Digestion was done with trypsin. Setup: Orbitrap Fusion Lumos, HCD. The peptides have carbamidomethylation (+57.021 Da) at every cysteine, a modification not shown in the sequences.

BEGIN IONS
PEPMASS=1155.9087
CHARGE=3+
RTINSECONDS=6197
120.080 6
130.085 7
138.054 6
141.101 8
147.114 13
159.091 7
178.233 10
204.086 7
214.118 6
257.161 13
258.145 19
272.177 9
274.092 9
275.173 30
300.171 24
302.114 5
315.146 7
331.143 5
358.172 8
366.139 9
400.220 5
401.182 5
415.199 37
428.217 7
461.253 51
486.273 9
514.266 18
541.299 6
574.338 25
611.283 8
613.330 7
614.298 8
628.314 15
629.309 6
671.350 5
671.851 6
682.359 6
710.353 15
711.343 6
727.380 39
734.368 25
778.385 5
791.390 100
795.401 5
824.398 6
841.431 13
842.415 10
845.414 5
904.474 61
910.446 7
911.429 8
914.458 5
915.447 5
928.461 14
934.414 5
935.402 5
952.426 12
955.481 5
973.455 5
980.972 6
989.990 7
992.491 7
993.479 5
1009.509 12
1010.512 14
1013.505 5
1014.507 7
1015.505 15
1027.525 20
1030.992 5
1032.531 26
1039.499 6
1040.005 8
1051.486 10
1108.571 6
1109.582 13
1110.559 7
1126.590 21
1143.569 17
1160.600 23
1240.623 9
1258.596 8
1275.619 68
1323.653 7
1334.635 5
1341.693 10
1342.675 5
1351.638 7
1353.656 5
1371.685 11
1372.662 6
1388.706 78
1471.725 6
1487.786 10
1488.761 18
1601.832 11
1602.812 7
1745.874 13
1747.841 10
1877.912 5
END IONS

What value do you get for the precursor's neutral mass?
The value is 3464.704 Da, the product of (m/z − 1.00728) and 3.

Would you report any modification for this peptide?
No, there is none to report.

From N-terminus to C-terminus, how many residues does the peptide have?
30 residues long.

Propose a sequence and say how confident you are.
IWDVNVNSVVNTFTMGSNVLDQQLGCLWQK
Est. probability: 0.99
Other contenders: -

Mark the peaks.
147.114 is y1, 275.173 is y2, 461.253 is y3, 574.338 is y4, 734.368 is y5, 791.390 is y6, 904.474 is y7, 1032.531 is y8, 1160.600 is y9, 1275.619 is y10, 1388.706 is y11, 1487.786 is y12, 1601.832 is y13, 1745.874 is y15, 300.171 is b2, 415.199 is b3, 514.266 is b4, 628.314 is b5, 727.380 is b6, 841.431 is b7, 928.461 is b8, 1027.525 is b9, 1126.590 is b10, 1240.623 is b11, 1341.693 is b12, 1488.761 is b13, 130.085 is y1-NH3, 257.161 is y2-H2O, 258.145 is y2-NH3, 1015.505 is y8-NH3, 1143.569 is y9-NH3, 1258.596 is y10-NH3, 629.309 is y10-H2O++, 1371.685 is y11-NH3, 980.972 is y17-NH3++, 611.283 is b5-NH3, 710.353 is b6-NH3, 824.398 is b7-NH3, 910.446 is b8-H2O, 911.429 is b8-NH3, 1009.509 is b9-H2O, 1010.512 is b9-NH3, 1108.571 is b10-H2O, 1109.582 is b10-NH3, 1471.725 is b13-NH3, 272.177 is a2, 486.273 is a4, 214.118 is int VN, 302.114 is int WD, 315.146 is int WQ, 331.143 is int LGC, 358.172 is int GSNV, 400.220 is int VNSV, 401.182 is int WDV, 428.217 is int DVNV, 120.080 is immonium F, 159.091 is immonium W

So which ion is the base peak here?
m/z 791.390 corresponds to y6, i.e. the last 6 residues (GCLWQK), charge 1+.